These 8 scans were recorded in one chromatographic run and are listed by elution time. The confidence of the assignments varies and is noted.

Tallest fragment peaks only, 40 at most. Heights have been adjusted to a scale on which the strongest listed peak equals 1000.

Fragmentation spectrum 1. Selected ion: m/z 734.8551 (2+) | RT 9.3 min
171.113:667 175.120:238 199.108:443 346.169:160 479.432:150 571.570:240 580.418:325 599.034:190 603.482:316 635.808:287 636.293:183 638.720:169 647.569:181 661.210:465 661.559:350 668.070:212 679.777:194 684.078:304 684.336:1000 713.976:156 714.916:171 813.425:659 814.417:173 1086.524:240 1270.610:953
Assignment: TPPSSGEPPKSGD(cam)R (doubtful); TPPSSGEPPK(cam)SGDR (doubtful)
The doubt is over which residue is modified.
Explained peaks for the first candidate:
mz,ion
175.120,y1
813.425,y7
1086.524,y10
1270.610,y12
635.808,y12^2+
684.336,y13^2+
199.108,b2
171.113,a2

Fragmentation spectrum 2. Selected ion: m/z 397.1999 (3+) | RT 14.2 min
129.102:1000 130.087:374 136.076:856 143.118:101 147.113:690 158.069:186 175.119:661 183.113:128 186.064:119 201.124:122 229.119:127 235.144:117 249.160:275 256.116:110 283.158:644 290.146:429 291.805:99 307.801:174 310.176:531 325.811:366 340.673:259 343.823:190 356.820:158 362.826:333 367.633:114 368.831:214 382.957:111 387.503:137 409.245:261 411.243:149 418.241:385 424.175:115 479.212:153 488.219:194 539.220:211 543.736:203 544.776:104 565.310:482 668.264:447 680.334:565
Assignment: TD(cam)HGAEIVYK (doubtful); TDH(cam)GAEIVYK (doubtful)
The doubt is over which residue is modified.
Explained peaks for the first candidate:
mz,ion
147.113,y1
310.176,y2
409.245,y3
544.776,y9^2+
539.220,b5
668.264,b6
129.102,y1-H2O
130.087,y1-NH3
136.076,Y immonium

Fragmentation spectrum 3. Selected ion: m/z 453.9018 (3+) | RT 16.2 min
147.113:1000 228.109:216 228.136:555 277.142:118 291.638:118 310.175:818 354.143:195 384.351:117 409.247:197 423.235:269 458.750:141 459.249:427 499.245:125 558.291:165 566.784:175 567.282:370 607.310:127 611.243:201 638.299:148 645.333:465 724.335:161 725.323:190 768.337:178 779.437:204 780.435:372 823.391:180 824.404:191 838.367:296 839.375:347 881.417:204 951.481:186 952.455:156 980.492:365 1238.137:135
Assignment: AK(fo)TDHGAEIVYK (leaning); (fo)-AKTDHGAEIVYK (doubtful)
The doubt is over which residue is modified.
Explained peaks for the first candidate:
mz,ion
147.113,y1
310.175,y2
409.247,y3
779.437,y7
458.750,y8^2+
566.784,y10^2+
228.136,b2
638.299,b6
838.367,b8
354.143,TDH internal

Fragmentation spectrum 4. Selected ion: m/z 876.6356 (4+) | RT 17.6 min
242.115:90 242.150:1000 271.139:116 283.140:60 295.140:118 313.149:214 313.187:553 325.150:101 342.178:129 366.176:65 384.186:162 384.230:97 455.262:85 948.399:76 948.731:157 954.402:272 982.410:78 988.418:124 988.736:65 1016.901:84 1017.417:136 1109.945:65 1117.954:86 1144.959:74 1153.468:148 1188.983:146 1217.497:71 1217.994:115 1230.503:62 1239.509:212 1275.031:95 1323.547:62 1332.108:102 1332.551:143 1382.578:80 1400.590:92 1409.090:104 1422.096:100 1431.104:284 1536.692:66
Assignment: IQAAASTPTNATAASDANTGDRGQTNNAASASASNST, carrying a calcium ion in place of two protons (+37.947 Da) at an undetermined site (tentative)
Explained peaks:
mz,ion
1536.692,y16
1016.901,y21^2+
1117.954,y23^2+
1153.468,y24^2+
1188.983,y25^2+
1239.509,y26^2+
1275.031,y27^2+
1382.578,y29^2+
1431.104,y30^2+
242.150,b2
313.187,b3
384.230,b4
455.262,b5
1144.959,y24-NH3^2+
1230.503,y26-H2O^2+
1323.547,y28-NH3^2+
1422.096,y30-H2O^2+
271.139,QAA internal
295.140,PTN-H2O internal
313.149,PTN internal
342.178,QAAA internal
384.186,PTNA internal

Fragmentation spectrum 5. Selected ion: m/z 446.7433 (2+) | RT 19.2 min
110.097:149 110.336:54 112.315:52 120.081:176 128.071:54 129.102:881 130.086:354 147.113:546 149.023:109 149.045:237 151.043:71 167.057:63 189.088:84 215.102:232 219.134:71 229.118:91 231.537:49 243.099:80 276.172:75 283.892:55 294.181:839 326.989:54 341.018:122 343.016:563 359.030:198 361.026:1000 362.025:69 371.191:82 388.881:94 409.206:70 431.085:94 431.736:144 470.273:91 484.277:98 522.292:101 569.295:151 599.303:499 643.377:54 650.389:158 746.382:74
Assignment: (+26)-SEKLDFK (fairly confident)
Explained peaks:
mz,ion
147.113,y1
294.181,y2
409.206,y3
522.292,y4
650.389,y5
243.099,b2
371.191,b3
484.277,b4
599.303,b5
129.102,y1-H2O
130.086,y1-NH3
276.172,y2-H2O
215.102,a2
229.118,LD internal
120.081,F immonium

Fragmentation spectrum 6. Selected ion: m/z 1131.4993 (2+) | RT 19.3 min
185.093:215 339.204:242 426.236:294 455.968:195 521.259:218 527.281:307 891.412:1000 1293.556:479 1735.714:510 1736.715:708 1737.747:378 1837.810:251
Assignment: SPLQTPTEDGSEEPGSETSDAK (fairly confident)
Explained peaks:
mz,ion
521.259,y5
891.412,y9
1293.556,y13
1735.714,y17
185.093,b2
426.236,b4
527.281,b5
339.204,PLQ internal
1736.715,y17 isotope

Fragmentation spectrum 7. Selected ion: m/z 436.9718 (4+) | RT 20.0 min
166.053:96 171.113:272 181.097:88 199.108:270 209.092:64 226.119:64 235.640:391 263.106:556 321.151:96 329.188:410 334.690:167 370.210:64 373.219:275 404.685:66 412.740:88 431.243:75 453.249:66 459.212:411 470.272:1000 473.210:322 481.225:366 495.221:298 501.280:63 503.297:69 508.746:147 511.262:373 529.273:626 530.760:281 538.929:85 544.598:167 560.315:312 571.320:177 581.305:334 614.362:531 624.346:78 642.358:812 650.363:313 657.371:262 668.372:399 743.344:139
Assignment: IGSLDNITHVPGGGNKK with a calcium ion in place of two protons (+37.947 Da); the site is not settled (tentative)
Explained peaks:
mz,ion
503.297,y5
560.315,y6
657.371,y7
329.188,y7^2+
544.598,y16^3+
171.113,b2
495.221,b9^2+
370.210,y8-NH3^2+

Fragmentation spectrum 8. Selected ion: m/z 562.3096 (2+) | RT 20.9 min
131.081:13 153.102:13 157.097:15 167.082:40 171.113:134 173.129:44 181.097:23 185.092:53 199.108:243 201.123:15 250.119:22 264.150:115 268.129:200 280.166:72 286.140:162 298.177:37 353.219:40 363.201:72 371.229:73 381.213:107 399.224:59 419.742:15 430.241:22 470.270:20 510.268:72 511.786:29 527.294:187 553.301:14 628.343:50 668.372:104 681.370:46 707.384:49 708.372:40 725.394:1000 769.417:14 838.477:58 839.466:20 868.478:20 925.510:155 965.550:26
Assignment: no reliable match

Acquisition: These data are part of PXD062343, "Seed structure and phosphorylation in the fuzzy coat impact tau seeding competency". The origin of the sample is Homo sapiens. The study asks how tau filament core structure and phosphorylation of the disordered fuzzy coat affect tau seeding in primary neurons and mice. For the proteomics part, tau was phosphorylated in vitro with single kinases (CK1 delta, GSK3 beta, SAPK4) or a combination of all three. Excised gel bands were analysed by LC-MS/MS to map phosphorylation sites against untreated tau, with one run per treatment. In vitro kinase reaction (2.5 h, 30 °C); SDS-PAGE band excised, reduced, alkylated, in-gel trypsin digest; nano C18 LC (30 min gradient) on Orbitrap Exploris 480, DDA with HCD; phosphosite search with Proteome Discoverer. The proteins were cleaved with trypsin. The fragmentation method was HCD, and the measurements were made on Orbitrap Exploris 480.